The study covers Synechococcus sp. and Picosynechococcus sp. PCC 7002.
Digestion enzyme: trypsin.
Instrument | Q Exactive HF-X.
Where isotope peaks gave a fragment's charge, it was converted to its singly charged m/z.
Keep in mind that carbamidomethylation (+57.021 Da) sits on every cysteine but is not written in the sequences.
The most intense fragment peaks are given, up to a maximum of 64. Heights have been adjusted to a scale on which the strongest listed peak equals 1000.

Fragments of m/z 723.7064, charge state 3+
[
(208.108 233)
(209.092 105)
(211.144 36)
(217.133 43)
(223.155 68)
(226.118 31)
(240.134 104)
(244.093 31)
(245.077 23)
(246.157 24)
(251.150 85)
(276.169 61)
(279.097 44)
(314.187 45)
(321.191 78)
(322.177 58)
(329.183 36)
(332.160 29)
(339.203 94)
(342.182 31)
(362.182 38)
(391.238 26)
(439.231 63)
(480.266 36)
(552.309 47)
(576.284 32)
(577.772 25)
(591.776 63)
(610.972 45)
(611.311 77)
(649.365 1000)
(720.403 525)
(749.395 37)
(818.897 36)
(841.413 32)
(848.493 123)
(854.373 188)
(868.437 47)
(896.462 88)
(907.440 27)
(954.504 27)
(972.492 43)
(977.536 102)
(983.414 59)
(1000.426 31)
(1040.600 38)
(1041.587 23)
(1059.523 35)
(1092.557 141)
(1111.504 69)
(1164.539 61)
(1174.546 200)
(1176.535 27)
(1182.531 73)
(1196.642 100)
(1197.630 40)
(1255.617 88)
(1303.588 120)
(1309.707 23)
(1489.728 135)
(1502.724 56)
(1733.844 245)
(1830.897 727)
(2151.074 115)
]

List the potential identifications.
QPIPPFSFYDEKAPIYTR, 0.99

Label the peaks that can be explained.
276.169 = y2, 439.231 = y3, 552.309 = y4, 649.365 = y5, 720.403 = y6, 848.493 = y7, 977.536 = y8, 1092.557 = y9, 1255.617 = y10, 1489.728 = y12, 818.897 = y13++, 1733.844 = y14, 1830.897 = y15, 610.972 = y15+++, 972.492 = y16++, 226.118 = b2, 339.203 = b3, 480.266 = y8-H2O++, 907.440 = y15-NH3++, 208.108 = b2-H2O, 209.092 = b2-NH3, 321.191 = b3-H2O, 322.177 = b3-NH3, 749.395 = b7-H2O, 896.462 = b8-H2O, 1059.523 = b9-H2O, 1174.546 = b10-H2O, 1303.588 = b11-H2O, 1502.724 = b13-H2O, 211.144 = internal PI, 245.077 = internal DE, 279.097 = internal YD, 329.183 = internal EKA, 332.160 = internal PFS, 342.182 = internal PPF, 611.311 = y15+++ iso1